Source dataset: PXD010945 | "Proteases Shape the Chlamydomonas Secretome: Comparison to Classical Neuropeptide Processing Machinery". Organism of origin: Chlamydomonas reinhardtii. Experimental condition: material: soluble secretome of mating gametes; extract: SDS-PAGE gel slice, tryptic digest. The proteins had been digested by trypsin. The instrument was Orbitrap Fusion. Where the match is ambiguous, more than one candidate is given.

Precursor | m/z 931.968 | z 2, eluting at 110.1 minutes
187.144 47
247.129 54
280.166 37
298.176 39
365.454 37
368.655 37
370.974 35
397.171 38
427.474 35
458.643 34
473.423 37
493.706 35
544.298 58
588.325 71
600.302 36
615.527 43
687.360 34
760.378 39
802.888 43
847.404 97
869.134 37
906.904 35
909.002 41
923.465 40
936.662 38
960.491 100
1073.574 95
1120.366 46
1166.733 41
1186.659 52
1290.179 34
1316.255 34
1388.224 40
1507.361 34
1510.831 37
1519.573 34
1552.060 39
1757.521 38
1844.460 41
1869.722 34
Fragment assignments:
- y4, 588.325
- y6 +GD, 760.378
- y7 +S, 847.404
- y8 +L, 960.491
- y9 +I, 1073.574
- y10 +L, 1186.659
- b4-H2O, 397.171
Interpretation: EGVEDFLILSGDHLYR
Reliability: 0.90
Monoisotopic mass: 1861.9210 Da
Share of listed intensity explained: 28%
Bonds covered: 6 of 15
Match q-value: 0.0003
From protein: Glucose-1-phosphate adenylyltransferase (STA6, Q9LLL6)
Residues whose order the peaks leave open: E1-F6, G11-D12, H13-R16